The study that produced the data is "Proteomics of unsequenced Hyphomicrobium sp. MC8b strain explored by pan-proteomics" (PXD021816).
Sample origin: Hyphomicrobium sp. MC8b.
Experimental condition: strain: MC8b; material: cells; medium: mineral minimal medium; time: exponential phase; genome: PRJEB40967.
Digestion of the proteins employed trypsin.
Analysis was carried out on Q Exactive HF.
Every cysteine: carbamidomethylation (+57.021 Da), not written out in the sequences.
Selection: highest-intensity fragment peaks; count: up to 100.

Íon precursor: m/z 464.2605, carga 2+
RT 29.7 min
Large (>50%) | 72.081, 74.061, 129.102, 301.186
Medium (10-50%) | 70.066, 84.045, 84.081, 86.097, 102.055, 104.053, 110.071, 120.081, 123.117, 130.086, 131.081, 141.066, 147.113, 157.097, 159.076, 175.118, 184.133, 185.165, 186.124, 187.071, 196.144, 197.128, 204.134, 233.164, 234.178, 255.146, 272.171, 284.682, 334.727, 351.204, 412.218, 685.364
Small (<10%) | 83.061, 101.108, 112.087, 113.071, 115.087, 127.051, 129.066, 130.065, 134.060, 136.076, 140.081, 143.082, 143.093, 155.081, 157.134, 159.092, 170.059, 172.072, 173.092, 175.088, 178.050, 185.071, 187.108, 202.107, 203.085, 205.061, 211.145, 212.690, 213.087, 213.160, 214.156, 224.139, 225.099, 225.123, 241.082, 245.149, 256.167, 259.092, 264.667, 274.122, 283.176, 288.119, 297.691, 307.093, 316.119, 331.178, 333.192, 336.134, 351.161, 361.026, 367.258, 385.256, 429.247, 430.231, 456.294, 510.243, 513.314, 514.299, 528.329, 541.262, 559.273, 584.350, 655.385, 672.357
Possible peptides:
#1 GVVIEEPGK 99%
Modified residues: none
Molecular formula: C41H70N10O14
Calculated monoisotopic mass: 926.5073 Da
Precursor mass error: -0.9 ppm
Bond coverage: 7 of 8
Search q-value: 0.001
Protein: Outer membrane protein OmpA (SAMN04488557_2731, A0A1I7NQ16)
Precursor neutral mass: 926.506 Da
Residues the ladder does not order: G1-V2
Fragment annotation: [(147.11, "y1"), (204.13, "y2"), (301.19, "y3"), (430.23, "y4"), (559.27, "y5"), (672.36, "y6"), (157.10, "b2"), (256.17, "b3"), (130.09, "y1-NH3"), (186.12, "y2-H2O"), (187.11, "y2-NH3"), (283.18, "y3-H2O"), (412.22, "y4-H2O"), (541.26, "y5-H2O"), (129.10, "a2"), (155.08, "internal PG"), (185.17, "internal VI-CO"), (213.16, "internal VI"), (241.08, "internal EE-H2O"), (259.09, "internal EE"), (70.07, "imm(P)"), (72.08, "imm(V)"), (84.05, "imm(E-H2O)"), (84.08, "imm(K-NH3)"), (86.10, "imm(L/I)"), (101.11, "imm(K)"), (102.06, "imm(E)")]